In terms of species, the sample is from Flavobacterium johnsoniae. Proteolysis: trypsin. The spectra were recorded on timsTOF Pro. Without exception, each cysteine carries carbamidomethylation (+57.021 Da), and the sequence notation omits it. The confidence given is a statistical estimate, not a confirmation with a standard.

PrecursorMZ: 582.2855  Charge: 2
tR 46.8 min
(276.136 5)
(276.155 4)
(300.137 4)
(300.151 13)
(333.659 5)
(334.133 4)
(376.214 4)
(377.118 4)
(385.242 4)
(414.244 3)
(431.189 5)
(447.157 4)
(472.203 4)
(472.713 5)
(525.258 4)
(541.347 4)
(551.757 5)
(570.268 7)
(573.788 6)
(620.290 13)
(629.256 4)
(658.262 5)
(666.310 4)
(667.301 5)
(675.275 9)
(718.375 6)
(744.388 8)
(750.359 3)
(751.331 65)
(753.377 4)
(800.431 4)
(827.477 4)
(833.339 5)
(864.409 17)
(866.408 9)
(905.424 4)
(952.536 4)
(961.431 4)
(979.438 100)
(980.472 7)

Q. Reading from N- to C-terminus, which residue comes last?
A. K, lysine.

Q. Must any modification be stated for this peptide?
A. No, nothing to report.

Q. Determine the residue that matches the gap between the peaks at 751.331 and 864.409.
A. The spacing of 113.078 matches leucine or isoleucine (L/I), whose residue mass is 113.084.

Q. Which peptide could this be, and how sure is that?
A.
1) AIDLMDEAASK (prob. 0.99)

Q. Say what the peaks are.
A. 300.15 [b(3)]; 376.21 [y(4)]; 620.29 [y(6)]; 751.33 [y(7)]; 864.41 [y(8)]; 961.43 [y(9)-H2O]; 979.44 [y(9)]

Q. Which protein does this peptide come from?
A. Chaperone protein ClpB (clpB, A0A1J7CHJ3), residues 388 to 398.

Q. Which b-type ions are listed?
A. b3.